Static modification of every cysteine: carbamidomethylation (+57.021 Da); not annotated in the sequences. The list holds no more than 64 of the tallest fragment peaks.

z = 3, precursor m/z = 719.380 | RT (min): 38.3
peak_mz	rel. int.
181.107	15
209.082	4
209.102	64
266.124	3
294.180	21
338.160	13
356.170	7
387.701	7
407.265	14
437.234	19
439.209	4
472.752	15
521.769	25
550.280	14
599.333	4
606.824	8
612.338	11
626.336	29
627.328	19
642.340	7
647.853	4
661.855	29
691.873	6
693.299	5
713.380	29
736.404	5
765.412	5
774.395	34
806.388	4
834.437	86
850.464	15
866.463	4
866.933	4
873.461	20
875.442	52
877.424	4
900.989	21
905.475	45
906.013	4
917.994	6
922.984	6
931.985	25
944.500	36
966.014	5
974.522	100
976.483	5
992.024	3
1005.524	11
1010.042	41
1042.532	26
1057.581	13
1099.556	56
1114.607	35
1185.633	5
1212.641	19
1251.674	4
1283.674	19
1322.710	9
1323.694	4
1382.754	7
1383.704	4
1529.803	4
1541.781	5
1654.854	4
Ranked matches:
#1 HAFTGLFVAIGHAPNTDIFK, probability 0.99
Mods: none
Elemental formula: C102H150N26O26
Explained intensity: 93%
Cleavages seen: 15 of 19
Protein: Thioredoxin reductase (trxB, A0A0D8FW26)
Residues: 240-259
Order not shown by the fragments: G5-L6, P14-D17
Ions assigned:
974.52  y(18)++
834.44  y(7)+
209.10  b(2)+
1099.56  y(10)+
875.44  b(17)++
905.48  y(8)+
1010.04  y(19)++
944.50  b(9)+
1114.61  b(11)+
774.40  b(7)+
713.38  precursor-H2O+++
661.86  b(13)++
626.34  b(12)++
1042.53  y(9)+
521.77  y(9)++
931.99  b(18)++
900.99  y(17)++
294.18  y(2)+
873.46  b(8)+
437.23  b(8)++
627.33  b(6)+
1283.67  y(12)+
1212.64  y(11)+
181.11  a(2)+
472.75  b(9)++
850.46  y(16)++
407.27  y(3)+
550.28  y(10)++
1057.58  b(10)+
338.16  b(3)-H2O+
1005.52  b(19)++
1322.71  b(13)+
606.82  y(11)++
356.17  b(3)+
642.34  y(12)++
387.70  b(7)++
1382.75  y(13)+
691.87  y(13)++
922.98  b(18)-H2O++
765.41  y(14)++
966.01  y(18)-NH3++
1251.67  b(12)+
1529.80  y(14)+
439.21  b(4)-H2O+
866.93  b(17)-NH3++
599.33  a(6)+
266.12  int(GHA)

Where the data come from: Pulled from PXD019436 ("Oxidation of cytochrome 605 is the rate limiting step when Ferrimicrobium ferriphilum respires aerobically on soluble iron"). The origin of the sample is Ferrimicrobium acidiphilum DSM 19497. The sample: strain: DSM 19497; material: cells. Digestion was done with trypsin. Instrument and fragmentation method: Orbitrap Fusion, HCD.